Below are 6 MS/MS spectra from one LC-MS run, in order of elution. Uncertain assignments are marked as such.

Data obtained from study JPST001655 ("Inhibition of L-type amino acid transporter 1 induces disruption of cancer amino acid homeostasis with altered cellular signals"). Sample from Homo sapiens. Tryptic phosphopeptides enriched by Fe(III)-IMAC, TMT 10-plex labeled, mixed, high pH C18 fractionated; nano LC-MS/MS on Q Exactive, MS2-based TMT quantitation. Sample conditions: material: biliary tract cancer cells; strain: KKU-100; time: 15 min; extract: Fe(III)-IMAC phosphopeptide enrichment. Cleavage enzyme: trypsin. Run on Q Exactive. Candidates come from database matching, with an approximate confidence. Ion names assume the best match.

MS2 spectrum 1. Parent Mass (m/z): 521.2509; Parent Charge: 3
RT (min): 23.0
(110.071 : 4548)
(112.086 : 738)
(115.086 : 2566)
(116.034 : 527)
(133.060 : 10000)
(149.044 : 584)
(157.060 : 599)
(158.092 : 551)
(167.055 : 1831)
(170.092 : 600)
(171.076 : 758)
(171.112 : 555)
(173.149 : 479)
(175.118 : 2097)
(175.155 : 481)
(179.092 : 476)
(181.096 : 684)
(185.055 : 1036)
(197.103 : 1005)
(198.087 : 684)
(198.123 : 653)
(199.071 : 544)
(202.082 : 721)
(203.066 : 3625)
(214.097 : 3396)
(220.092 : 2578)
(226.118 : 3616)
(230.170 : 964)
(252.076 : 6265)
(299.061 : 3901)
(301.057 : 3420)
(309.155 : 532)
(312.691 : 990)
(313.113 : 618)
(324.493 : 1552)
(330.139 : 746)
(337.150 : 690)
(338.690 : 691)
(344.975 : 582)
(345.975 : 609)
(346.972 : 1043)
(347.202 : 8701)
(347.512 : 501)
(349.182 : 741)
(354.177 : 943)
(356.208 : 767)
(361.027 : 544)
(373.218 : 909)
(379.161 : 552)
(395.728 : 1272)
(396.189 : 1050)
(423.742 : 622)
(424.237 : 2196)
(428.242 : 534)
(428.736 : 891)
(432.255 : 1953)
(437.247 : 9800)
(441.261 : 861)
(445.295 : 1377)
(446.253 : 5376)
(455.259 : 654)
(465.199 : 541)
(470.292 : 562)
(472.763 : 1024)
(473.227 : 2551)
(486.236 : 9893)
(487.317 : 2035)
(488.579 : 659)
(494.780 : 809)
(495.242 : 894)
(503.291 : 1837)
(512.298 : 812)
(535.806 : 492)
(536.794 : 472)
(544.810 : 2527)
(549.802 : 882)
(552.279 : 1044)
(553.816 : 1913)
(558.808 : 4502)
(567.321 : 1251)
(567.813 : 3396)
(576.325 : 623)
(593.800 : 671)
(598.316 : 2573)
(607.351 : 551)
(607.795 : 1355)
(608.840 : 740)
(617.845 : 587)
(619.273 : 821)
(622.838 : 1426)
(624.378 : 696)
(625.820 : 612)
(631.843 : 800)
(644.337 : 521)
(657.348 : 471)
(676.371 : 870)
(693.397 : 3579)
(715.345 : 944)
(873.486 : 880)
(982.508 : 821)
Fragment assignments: y1 133.060 | b6-18^2+ 486.236 | b4-98^2+ 347.202 | b6-98^2+ 446.253 | imm H 110.071 | b8-98^2+ 558.808 | y2-17 203.066 | internal PQ 226.118 | b4-98 693.397 | y2 220.092 | b2 487.317 | b9-98^2+ 622.838 | b8^2+ 607.795 | b5-98^2+ 395.728 | b4^2+ 396.189 | internal PTPQQ 552.279 | b3^2+ 312.691 | cleaved tag 230.170 | b10^2+ 715.345 | internal PQQ 354.177 | b6^2+ 495.242 | b7-98^2+ 494.780 | y3-18 330.139 | imm R-17 112.086 | y2-18 202.082 | b3 624.378 | internal PQ-28 198.123 | b2-17 470.292 | b3-17 607.351 | y1-17 116.034
Sequence: (+229.16)-TRHS(+79.97)PTPQQSN
Reliability: high, 98%
Modifications: a TMT 6/10/11-plex tag on the N-terminus and phosphorylation on S4
Bonds covered: 7 of 10
Protein: Serine/arginine repetitive matrix protein 1 (SRRM1, Q8IYB3)
Precursor neutral mass: 1560.731 Da
Termini: one end was not made by the enzyme

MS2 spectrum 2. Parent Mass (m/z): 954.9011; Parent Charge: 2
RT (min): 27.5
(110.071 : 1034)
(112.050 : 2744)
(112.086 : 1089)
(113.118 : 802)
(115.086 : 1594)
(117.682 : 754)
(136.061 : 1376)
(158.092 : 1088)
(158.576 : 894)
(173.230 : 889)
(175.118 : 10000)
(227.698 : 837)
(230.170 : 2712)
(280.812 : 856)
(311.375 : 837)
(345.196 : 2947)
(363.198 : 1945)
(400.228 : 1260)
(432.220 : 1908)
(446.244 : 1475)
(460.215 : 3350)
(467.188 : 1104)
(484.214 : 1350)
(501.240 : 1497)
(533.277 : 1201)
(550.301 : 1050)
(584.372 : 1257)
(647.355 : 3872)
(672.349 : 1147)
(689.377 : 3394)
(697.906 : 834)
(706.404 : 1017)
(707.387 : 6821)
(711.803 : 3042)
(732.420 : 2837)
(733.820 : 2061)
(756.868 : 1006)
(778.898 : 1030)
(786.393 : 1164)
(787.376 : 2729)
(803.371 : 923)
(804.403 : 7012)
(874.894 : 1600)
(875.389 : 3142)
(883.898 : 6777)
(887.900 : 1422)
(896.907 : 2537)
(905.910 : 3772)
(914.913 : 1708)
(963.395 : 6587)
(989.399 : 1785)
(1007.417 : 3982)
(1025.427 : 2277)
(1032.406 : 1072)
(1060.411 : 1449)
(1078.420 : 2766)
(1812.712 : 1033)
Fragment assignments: y1 175.118 | b5 804.403 | y9-98 1007.417 | parent-98^2+ 905.910 | b4 689.377 | internal TSRN(+0.98) 460.215 | b1 345.196 | b5-17 787.376 | cleaved tag 230.170 | y13-98^2+ 733.820 | y3 432.220 | y4-18 501.240 | b2 446.244 | b3 533.277 | b5-18 786.393 | b4-17 672.349 | imm R-17 112.086 | y1-17 158.092
Sequence: (+229.16)-DTSRN(+0.98)C(+57.02)S(+79.97)ASTSQER
Reliability: medium, 75%
Precursor neutral mass: 1907.788 Da

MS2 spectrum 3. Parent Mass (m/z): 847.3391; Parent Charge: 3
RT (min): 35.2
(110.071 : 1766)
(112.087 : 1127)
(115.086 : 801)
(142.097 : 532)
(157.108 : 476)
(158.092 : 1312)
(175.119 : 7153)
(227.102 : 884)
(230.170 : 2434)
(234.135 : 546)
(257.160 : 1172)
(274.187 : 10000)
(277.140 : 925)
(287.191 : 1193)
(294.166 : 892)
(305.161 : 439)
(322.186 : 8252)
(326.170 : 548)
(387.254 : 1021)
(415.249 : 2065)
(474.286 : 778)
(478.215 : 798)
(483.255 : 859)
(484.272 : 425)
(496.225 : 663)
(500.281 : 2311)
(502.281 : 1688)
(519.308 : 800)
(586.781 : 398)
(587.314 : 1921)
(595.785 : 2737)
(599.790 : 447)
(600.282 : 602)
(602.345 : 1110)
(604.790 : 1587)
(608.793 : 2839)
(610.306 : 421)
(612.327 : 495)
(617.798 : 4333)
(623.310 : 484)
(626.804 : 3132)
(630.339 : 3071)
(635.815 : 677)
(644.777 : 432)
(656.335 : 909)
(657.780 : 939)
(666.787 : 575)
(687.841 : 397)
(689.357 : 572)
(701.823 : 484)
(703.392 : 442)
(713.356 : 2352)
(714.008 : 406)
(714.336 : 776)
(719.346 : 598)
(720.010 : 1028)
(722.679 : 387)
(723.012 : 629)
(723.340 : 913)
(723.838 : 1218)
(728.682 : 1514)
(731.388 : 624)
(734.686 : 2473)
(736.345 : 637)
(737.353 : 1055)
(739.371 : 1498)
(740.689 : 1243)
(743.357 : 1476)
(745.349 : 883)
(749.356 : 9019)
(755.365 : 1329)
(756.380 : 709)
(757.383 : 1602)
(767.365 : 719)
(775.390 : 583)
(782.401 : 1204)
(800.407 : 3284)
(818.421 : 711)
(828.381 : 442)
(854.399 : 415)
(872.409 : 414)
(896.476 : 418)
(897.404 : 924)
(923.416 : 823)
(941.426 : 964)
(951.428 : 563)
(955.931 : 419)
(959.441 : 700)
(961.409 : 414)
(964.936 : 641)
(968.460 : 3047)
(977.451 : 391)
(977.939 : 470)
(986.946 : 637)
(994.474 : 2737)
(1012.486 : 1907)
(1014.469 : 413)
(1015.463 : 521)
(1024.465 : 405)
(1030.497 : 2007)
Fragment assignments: y2 274.187 | y1 175.119 | b6-98 800.407 | b4 630.339 | cleaved tag 230.170 | y4 500.281 | b2 415.249 | y5 587.314 | b8-98 1012.486 | imm H 110.071 | b3 502.281 | y7-98 757.383 | y1-17 158.092 | b1 287.191 | y2-17 257.160 | imm R-17 112.087 | a4 602.345 | a2 387.254 | y6-98 656.335 | y4-17 483.255 | a3 474.286 | b5 731.388 | y11-98^2+ 666.787 | internal PEV 326.170 | b4-18 612.327 | y1-18 157.108 | a5 703.392 | b3-18 484.272 | y8-98 872.409
Sequence: (+229.16)-GQSQTS(+79.97)PDHRS(+79.97)DTS(+79.97)SPEVR
Reliability: fairly high, 85%
Competing matches: (+229.16)-GQSQTS(+79.97)PDHRS(+79.97)DTSS(+79.97)PEVR, very low, 5%
The site of the modification is ambiguous.
Modifications: a TMT 6/10/11-plex tag on the N-terminus, phosphorylation on S6, phosphorylation on S11 and phosphorylation on S14
Bonds covered: 9 of 18
Protein: Serine/arginine repetitive matrix protein 2 (SRRM2, Q9UQ35)
Precursor neutral mass: 2538.995 Da

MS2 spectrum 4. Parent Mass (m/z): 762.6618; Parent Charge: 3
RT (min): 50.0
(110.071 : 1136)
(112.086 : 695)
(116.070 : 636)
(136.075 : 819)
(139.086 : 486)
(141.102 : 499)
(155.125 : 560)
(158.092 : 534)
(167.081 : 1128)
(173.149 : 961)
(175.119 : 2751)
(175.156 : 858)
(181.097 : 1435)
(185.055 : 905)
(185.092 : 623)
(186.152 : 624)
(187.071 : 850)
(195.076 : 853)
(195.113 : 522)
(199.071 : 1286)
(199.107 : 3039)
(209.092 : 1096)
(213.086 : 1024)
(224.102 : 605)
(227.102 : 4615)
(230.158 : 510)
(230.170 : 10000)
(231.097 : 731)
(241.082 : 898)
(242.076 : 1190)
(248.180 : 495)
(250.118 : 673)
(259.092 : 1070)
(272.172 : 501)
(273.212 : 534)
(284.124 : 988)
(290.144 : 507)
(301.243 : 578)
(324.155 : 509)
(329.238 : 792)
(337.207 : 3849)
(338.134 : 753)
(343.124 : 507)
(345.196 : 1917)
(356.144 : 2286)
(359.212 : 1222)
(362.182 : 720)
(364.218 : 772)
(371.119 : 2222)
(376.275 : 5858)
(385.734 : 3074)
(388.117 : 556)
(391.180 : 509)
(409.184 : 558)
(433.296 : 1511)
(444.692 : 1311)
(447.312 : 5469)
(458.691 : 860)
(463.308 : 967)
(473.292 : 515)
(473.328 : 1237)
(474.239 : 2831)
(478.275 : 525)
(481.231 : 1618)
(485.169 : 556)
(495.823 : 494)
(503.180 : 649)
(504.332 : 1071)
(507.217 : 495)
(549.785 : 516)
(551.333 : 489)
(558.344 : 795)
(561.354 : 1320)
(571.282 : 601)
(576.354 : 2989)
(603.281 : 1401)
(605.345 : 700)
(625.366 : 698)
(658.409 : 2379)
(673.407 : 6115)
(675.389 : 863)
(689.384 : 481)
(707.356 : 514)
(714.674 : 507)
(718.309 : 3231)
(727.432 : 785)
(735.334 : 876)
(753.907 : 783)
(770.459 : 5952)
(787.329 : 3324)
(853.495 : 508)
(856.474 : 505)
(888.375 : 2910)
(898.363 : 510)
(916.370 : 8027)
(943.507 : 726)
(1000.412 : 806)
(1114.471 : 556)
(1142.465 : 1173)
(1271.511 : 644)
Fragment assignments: cleaved tag 230.170 | b6-98 916.370 | y4 673.407 | y5 770.459 | y1 376.275 | y2 447.312 | y4^2+ 337.207 | b5-98 787.329 | b4 718.309 | y5^2+ 385.734 | y3 576.354 | b2 474.239 | internal EPE 356.144 | b3 603.281 | b1 359.212 | b8-98 1142.465 | y3-18 558.344 | internal EPE-18 338.134 | internal PEEM(+15.99) 503.180 | b9-98 1271.511 | y13-17^2+ 898.363 | internal PPE 324.155 | y6-64 853.495
Sequence: (+229.16)-EDEDS(+79.97)EPEEM(+15.99)PPEAK(+229.16)
Reliability: high, 99%
Modifications: a TMT 6/10/11-plex tag on the N-terminus, phosphorylation on S5, oxidation on M10 and a TMT 6/10/11-plex tag on K15
Bonds covered: 9 of 14
Protein: PEST proteolytic signal-containing nuclear protein (PCNP, Q8WW12)
Precursor neutral mass: 2284.964 Da
Termini: one end was not made by the enzyme

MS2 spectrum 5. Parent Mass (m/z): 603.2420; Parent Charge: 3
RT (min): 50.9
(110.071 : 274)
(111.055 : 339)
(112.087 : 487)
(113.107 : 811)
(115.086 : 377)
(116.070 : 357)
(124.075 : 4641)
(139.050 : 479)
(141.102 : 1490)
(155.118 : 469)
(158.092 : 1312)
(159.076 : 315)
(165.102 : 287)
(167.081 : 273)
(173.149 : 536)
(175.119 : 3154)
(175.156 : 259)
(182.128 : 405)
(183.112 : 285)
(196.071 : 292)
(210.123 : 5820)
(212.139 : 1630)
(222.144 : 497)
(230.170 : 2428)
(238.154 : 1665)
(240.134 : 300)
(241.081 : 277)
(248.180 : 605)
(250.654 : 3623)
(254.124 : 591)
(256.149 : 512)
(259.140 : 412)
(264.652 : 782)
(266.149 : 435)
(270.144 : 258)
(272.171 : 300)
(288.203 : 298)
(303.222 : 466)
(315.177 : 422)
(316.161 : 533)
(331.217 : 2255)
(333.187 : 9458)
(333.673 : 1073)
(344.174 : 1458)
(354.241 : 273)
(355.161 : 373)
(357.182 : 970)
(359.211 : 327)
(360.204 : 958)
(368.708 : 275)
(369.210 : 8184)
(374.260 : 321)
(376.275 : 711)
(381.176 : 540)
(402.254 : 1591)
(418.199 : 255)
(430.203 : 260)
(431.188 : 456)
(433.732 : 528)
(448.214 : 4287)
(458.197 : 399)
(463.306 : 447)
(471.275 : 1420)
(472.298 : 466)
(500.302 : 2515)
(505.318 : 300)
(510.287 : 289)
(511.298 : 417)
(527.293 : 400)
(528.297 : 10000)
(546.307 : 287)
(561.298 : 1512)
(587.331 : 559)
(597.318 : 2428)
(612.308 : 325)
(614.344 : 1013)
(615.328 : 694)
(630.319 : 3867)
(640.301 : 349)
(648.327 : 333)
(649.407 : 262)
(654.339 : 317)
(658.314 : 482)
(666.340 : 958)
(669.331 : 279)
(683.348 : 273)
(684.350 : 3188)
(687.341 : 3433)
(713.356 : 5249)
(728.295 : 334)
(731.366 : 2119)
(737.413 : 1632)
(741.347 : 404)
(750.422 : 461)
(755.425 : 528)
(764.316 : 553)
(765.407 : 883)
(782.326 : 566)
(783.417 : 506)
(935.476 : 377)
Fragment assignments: b4-98 528.297 | y3 333.187 | y4 448.214 | y6-98 630.319 | y1 175.119 | cleaved tag 230.170 | b1 331.217 | y7-98 731.366 | b2 402.254 | y5 561.298 | b3-98 471.275 | y1-17 158.092 | b5-98 615.328 | b6-98 782.326 | y3-17 316.161 | imm R-17 112.087 | a1 303.222 | y4-17 431.188 | y3-18 315.177 | y2-17 259.140 | y6 728.295 | a2 374.260 | y4-18 430.203
Sequence: (+229.16)-TAS(+79.97)GSS(+79.97)VTS(+79.97)LDGTR
Reliability: low, 60%
Competing matches: (+229.16)-TASGS(+79.97)S(+79.97)VTS(+79.97)LDGTR, very low, 30%
The site of the modification is ambiguous.
Protein: Protein NDRG1 (NDRG1, Q92597)
Precursor neutral mass: 1806.704 Da

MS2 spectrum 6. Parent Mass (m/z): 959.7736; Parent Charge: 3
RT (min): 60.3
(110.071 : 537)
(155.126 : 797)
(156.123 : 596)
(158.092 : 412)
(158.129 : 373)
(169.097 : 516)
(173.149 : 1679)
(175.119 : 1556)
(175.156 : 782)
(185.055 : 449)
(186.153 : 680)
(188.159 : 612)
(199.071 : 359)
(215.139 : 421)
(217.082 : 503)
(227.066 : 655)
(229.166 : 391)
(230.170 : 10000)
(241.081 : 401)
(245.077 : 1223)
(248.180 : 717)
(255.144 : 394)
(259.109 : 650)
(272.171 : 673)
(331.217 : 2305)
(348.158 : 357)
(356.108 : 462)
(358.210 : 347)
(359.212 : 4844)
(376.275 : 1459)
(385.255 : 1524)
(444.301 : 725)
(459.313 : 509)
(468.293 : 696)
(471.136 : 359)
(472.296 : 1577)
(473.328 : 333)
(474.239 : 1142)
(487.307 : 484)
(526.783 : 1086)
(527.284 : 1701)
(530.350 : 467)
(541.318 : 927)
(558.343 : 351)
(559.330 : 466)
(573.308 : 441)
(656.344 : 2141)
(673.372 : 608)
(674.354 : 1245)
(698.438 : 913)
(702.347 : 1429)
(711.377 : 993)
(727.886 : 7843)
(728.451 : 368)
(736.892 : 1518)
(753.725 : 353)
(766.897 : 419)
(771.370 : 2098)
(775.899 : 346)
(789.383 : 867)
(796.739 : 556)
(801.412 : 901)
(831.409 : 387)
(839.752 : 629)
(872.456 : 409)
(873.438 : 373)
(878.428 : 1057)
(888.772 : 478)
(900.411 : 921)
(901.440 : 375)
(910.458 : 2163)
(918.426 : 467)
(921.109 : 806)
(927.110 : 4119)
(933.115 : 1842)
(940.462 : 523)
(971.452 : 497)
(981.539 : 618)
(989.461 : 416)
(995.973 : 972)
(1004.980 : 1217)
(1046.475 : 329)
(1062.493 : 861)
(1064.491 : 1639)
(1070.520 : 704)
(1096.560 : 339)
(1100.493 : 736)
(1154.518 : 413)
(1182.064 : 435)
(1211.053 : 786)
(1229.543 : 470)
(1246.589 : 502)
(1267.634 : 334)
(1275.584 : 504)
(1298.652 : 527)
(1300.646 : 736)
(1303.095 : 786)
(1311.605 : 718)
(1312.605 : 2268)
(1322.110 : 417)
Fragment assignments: cleaved tag 230.170 | b1 359.212 | parent-98^3+ 927.110 | a1 331.217 | b5-98 771.370 | y1 175.119 | y3 385.255 | y18^2+ 1004.980 | b2 474.239 | y18-18^2+ 995.973 | b6-98 900.411 | y22-98^2+ 1211.053 | y2 272.171 | y17^2+ 940.462 | y11-18 1246.589 | y1-17 158.092 | y2-17 255.144
Sequence: (+229.16)-EDS(+79.97)N(+0.98)LESSQLTVQAEFDMSAIPR
Reliability: low, 45%
Precursor neutral mass: 2876.299 Da